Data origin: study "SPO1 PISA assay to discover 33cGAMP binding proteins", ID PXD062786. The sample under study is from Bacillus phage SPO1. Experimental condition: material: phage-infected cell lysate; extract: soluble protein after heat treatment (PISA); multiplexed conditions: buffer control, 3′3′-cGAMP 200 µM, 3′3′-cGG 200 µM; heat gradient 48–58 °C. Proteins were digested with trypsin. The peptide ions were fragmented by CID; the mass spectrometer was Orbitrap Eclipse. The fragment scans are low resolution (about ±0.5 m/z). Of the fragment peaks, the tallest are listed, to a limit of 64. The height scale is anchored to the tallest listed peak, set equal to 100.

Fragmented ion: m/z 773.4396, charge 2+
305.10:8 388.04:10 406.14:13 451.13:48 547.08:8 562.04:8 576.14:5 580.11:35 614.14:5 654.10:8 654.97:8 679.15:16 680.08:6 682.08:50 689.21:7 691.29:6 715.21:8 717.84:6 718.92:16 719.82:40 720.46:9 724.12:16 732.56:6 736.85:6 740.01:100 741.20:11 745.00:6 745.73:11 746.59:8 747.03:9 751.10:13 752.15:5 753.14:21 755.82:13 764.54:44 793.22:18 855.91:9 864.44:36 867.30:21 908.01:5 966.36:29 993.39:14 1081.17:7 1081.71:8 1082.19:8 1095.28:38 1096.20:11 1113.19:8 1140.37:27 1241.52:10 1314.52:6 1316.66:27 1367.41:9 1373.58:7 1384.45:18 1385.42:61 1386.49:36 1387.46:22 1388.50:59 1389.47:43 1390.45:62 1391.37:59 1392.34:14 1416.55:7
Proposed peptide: [TMTpro]-TFEANVEK[TMTpro]
Conf.: 99%
Chemical formula: C57[13C]14H114N12[15N]4O21 | Calculated mass: 1544.8696 Da | Precursor mass error: -3.2 ppm | Cleavages seen: 7 of 7 | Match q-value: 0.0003 | Neutral mass: 1544.865 Da | Order not shown by the fragments: none
Peak assignments:
y4-18^2+	388.04
b1	406.14
y1	451.13
y2	580.11
a3	654.10
y3	679.15
y3 13C	680.08
b3	682.08
b4	753.14
p-18^2+	764.54
y4	793.22
y5	864.44
b5	867.30
b6	966.36
y6	993.39
b7	1095.28
b7 13C	1096.20
y7	1140.37